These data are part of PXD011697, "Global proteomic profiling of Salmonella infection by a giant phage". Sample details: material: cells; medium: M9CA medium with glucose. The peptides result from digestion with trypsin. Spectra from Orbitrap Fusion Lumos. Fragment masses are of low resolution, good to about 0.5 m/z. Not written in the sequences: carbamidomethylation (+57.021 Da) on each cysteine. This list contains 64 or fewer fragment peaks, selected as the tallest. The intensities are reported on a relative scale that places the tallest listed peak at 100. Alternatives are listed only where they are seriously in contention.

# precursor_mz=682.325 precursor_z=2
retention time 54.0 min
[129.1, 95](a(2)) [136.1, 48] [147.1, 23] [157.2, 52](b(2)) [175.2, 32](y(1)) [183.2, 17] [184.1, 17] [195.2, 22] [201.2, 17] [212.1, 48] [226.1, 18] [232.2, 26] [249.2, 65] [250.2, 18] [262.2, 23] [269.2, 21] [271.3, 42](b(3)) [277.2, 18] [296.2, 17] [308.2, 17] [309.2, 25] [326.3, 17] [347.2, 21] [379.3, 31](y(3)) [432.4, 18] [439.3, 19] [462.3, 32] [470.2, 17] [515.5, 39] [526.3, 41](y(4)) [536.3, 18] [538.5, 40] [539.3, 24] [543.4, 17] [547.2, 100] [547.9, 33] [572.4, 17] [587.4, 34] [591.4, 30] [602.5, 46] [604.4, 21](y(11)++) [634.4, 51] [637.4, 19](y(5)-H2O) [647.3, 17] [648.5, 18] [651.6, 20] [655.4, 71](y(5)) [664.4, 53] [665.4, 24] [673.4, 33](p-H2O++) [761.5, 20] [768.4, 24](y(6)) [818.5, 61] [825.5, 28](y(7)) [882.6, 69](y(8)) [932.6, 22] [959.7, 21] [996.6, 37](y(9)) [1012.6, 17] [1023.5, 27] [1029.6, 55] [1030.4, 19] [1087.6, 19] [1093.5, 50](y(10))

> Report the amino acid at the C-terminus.
The residue is arginine (R).

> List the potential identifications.
* GVNPNGGIEFGM(ox)R [99%]